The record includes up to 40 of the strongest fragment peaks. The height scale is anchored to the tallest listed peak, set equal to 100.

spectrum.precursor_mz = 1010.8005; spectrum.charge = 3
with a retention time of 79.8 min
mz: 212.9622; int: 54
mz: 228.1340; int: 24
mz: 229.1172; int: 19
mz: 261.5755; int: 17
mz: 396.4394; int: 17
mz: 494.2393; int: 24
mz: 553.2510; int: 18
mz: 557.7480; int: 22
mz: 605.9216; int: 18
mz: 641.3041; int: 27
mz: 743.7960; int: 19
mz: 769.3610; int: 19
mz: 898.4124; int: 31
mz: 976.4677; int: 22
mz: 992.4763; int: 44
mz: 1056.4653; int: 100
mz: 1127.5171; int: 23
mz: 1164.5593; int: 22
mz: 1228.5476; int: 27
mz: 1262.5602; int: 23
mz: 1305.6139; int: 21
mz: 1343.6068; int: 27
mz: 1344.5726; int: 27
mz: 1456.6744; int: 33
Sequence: QVEVDAQQC[Propionamide]M[Oxidation]LEILDTAGTEQFTAM[Oxidation]R (prob. 0.90)
Mods: propionamide on C9, oxidation on M10 and oxidation on M25
Elemental formula: C125H204N34O47S3
Calculated monoisotopic mass: 3029.3780 Da
Precursor error: +0.5 ppm
Bond coverage: 10 of 25
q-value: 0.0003
Observed mass: 3029.380 Da
Order taken from the database: Q1-V2, E3-Q8, C9-I13, G18-E20, T23-R26
Peak labels: 228.1340 is b(2), 229.1172 is int(VE), 494.2393 is y(4), 553.2510 is b(5)-H2O, 641.3041 is y(5), 769.3610 is y(6), 898.4124 is b(8), 992.4763 is y(9)-CH4SO, 1056.4653 is y(9), 1127.5171 is y(10), 1164.5593 is y(11)-CH4SO, 1228.5476 is y(11), 1343.6068 is y(12), 1456.6744 is y(13)

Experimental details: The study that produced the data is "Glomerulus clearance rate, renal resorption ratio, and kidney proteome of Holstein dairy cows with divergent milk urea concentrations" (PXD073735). The biological source of the sample is Bos taurus. Recorded for this sample: strain: German Holstein; material: kidney cortex and medulla; medium: total mixed ration, 15% crude protein. For digestion, trypsin was used. Instrument: Q Exactive HF.